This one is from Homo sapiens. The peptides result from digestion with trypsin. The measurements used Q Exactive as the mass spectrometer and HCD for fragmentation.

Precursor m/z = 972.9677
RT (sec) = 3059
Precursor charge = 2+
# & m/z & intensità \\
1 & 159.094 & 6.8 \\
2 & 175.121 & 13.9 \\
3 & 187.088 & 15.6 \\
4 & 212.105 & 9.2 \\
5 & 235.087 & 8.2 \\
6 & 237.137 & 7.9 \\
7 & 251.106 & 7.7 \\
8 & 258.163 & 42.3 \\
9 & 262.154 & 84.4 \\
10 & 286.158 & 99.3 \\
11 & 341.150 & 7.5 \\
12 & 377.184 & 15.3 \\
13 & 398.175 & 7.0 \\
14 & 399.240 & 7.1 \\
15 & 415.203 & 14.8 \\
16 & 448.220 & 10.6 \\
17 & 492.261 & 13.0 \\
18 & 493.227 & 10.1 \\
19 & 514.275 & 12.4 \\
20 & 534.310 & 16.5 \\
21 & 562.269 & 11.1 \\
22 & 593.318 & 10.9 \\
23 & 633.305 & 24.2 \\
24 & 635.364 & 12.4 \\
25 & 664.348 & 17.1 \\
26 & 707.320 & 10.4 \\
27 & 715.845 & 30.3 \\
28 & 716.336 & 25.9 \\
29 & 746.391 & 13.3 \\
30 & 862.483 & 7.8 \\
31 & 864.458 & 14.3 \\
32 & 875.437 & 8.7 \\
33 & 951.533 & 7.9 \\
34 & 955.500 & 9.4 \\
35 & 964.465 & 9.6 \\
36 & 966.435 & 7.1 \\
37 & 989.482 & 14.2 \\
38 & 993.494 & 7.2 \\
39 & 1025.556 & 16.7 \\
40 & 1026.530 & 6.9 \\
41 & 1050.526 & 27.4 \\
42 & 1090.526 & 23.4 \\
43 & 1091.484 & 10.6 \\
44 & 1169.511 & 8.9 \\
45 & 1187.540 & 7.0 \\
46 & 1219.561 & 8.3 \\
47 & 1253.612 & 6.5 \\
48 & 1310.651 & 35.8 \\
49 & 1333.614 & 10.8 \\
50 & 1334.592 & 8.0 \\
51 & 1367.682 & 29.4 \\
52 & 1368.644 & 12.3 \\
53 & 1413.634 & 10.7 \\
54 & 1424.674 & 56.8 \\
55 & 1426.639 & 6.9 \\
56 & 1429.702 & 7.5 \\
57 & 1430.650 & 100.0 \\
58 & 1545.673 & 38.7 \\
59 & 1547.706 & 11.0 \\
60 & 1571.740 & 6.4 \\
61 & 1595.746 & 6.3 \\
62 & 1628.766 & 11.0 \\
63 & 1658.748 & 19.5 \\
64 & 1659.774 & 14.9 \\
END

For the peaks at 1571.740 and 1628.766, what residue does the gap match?
Observed difference: 57.026. Matching residue: glycine (G). Residue mass: 57.021.

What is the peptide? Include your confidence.
GVC[Carbamidomethyl]GFGGPYGETVATGPYR (prob. 0.99)

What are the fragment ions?
175.12 y1
212.11 GGP internal
492.26 y4
664.35 y6
746.39 y7-NH3
864.46 y8
993.49 y9
1050.53 y10
1310.65 y12
1334.59 b14-H2O
1367.68 y13
1424.67 y14
1571.74 y15
1628.77 y16